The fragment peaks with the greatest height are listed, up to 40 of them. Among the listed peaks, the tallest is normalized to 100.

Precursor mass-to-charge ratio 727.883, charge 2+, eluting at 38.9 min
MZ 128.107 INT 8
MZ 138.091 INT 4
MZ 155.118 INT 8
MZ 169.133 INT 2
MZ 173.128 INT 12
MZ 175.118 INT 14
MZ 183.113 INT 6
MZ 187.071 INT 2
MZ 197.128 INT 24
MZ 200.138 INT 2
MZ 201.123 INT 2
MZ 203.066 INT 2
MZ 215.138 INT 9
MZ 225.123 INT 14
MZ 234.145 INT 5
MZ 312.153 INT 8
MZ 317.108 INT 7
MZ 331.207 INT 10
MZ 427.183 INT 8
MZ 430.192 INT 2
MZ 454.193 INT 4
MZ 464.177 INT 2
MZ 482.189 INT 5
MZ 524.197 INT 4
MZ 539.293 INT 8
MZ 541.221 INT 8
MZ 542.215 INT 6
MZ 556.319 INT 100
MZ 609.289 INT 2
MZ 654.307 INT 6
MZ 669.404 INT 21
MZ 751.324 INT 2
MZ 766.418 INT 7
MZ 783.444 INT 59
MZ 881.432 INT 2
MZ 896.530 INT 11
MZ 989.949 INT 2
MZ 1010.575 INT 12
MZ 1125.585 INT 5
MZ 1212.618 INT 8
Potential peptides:
1. (+42.01)-SLSDNINLPQGVR | secure, 99%
Mods: acetylation on the N-terminus | Calculated mass: 1453.7525 Da | Share of listed intensity explained: 80% | Bond coverage: 9 of 12 | Taxon: Homo sapiens | Order taken from the database: S1-L2, P9-Q10, G11-V12
Assigned peaks:
173.128,int. LS-28
175.118,y1
183.113,int. LS-18
201.123,int. LS
203.066,int. SD
215.138,a2
225.123,b2-18
312.153,b3-18
317.108,int. SDN
331.207,y3
427.183,b4-18
430.192,int. LSDN
539.293,y5-17
541.221,b5-18
556.319,y5
654.307,b6-18
669.404,y6
766.418,y7-17
783.444,y7
881.432,b8-18
896.530,y8
1010.575,y9
1125.585,y10
1212.618,y11

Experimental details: The sample material stems from Homo sapiens. Enzyme: trypsin. Fragmentation by HCD.